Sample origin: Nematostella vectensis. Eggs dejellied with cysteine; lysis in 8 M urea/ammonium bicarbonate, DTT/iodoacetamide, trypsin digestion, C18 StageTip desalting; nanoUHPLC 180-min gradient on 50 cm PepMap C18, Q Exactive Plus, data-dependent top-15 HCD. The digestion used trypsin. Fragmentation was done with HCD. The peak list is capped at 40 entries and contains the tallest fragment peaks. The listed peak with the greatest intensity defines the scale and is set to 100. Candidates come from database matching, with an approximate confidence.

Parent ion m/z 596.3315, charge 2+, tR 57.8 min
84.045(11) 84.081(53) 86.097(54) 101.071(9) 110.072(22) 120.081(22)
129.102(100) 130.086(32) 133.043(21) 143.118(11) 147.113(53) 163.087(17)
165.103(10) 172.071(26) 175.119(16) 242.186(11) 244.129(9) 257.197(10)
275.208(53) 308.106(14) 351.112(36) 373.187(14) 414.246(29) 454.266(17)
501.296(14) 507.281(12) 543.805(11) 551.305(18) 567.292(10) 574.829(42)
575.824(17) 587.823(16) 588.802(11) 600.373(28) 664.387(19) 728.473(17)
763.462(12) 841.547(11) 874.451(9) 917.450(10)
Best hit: [Carbamyl]-FC[Carbamidomethyl]IKPIDKK
Assignment confidence: 85%
Next best: none
Calculated monoisotopic mass: 1190.6482 Da; Source protein: FERM domain-containing protein (NEMVEDRAFT_v1g247943, A7SXF9); Residues: 257-265; Taxon: Nematostella vectensis; Measured neutral mass: 1190.648 Da
Fragment annotation: y1-18 at 129.102; L/I immonium at 86.097; K-17 immonium at 84.081; y2 at 275.208; y1 at 147.113; b2 at 351.112; y1-17 at 130.086; y5 at 600.373; F immonium at 120.081; C(cam) immonium at 133.043; KPID internal at 454.266; y6 at 728.473; a1 at 163.087; parent-17(2+) at 587.823; y8(2+) at 501.296; y7 at 841.547; IK internal at 242.186; b7 at 917.450; y2-18 at 257.197; DK internal at 244.129